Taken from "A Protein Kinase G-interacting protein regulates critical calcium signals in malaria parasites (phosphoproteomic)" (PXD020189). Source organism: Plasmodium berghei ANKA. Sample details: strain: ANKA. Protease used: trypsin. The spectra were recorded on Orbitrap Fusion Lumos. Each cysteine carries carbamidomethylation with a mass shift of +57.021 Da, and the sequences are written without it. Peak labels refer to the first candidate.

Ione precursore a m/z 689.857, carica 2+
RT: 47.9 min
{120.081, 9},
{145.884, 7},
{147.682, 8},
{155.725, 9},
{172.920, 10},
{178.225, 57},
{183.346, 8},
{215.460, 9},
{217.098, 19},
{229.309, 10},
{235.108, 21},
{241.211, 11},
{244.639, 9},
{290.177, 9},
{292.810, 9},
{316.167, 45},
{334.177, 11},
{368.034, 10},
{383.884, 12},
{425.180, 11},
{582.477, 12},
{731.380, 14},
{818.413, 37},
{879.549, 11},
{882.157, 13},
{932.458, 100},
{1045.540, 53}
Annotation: 731.380 [y6], 818.413 [y7 +S], 932.458 [y8 +N], 1045.540 [y9 +I], 235.108 [b2 +FS], 334.177 [b3 +V], 217.098 [b2-H2O], 316.167 [b3-H2O], 120.081 [imm. F]
Candidate sequences:
#1 FSVINSNNTNLR [very likely, 90%]
Modified residues: none; Elemental formula: C58H95N19O20; Monoisotopic mass: 1377.7001 Da; Bond coverage: 5 of 11; Neutral mass: 1377.699 Da